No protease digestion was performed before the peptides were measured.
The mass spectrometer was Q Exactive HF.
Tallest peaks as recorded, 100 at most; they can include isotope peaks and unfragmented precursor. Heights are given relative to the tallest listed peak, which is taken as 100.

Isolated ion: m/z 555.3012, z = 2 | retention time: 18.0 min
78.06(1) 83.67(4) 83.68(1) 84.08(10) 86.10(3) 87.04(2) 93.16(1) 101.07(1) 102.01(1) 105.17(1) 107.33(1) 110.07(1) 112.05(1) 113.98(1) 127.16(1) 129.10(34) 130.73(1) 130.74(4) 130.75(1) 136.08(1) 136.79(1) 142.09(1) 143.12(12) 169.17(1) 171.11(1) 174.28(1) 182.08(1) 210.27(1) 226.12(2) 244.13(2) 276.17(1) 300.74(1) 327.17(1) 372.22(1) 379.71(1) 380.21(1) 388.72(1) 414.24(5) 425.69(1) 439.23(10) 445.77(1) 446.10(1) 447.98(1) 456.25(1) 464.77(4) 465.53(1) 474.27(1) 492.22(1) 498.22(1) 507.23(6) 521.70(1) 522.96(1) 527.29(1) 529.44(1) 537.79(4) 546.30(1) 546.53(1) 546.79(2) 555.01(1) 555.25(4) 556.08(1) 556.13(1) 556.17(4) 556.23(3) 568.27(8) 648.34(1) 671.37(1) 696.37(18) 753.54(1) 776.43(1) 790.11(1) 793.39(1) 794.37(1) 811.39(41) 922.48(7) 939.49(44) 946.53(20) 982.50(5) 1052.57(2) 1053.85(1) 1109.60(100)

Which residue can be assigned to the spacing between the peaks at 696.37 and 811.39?
Peak-to-peak difference 115.02; matches aspartate (D), residue mass 115.03.

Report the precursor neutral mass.
The value is 1108.588 Da, the product of (m/z − 1.00728) and 2.

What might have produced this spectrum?
1. GLKDKETRY [99%]

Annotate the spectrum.
182.08 y1, 439.23 y3, 568.27 y4, 696.37 y5, 811.39 y6, 939.49 y7, 1052.57 y8, 171.11 b2, 414.24 b4, 671.37 b6, 464.77 b8^2+, 793.39 y6-18, 794.37 y6-17, 456.25 b8-17^2+, 143.12 a2, 546.30 parent-18^2+, 546.79 parent-17^2+, 1109.60 parent, 244.13 int(KD), 372.22 int(KDK), 84.08 Imm-K-17, 86.10 Imm-L/I, 136.08 Imm-Y